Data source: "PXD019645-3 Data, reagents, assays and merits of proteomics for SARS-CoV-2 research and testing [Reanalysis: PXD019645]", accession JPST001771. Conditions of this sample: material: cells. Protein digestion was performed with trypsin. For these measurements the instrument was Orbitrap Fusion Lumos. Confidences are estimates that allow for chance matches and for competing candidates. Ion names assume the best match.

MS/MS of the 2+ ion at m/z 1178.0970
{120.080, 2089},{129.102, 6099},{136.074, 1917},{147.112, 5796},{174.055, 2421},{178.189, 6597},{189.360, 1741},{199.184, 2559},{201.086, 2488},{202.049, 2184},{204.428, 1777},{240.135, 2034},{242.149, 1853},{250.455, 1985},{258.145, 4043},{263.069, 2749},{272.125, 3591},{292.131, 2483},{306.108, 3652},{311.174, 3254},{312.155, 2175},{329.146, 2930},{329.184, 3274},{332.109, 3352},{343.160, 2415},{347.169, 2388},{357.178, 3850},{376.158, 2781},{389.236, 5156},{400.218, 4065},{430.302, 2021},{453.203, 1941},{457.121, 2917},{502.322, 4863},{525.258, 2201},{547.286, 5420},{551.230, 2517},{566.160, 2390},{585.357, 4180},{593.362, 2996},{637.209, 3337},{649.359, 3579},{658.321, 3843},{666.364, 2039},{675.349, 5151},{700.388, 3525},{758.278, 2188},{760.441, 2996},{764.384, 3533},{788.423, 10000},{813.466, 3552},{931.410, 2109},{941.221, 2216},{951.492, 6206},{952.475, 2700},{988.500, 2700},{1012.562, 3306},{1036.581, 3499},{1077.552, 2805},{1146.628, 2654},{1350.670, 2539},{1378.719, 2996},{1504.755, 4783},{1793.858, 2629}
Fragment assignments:
ion	m/z
imm F	120.080
y1-H2O	129.102
imm Y	136.074
y1	147.112
y2-H2O	258.145
AEA internal	272.125
b3-H2O	311.174
b3-NH3	312.155
QEA internal	329.146
b3	329.184
AFQ internal	347.169
QLD internal	357.178
y3	389.236
b4	400.218
y4	502.322
b5	547.286
y5-CH4SO	585.357
y5	649.359
b6-NH3	658.321
b6	675.349
y6-CH4SO	700.388
y6	764.384
b7	788.423
y7-CH4SO	813.466
b8	951.492
y8-NH3	988.500
y9-CH4SO	1012.562
b12	1350.670
Peptide: KAEAFQLYQEAAQLDM[Oxidation]LLEK
Conf.: 99%
Molecular formula: C105H167N25O34S | Calculated monoisotopic mass: 2354.1828 Da | Precursor error: -1.4 ppm | Bonds covered: 12 of 19 | Precursor neutral mass: 2354.179 Da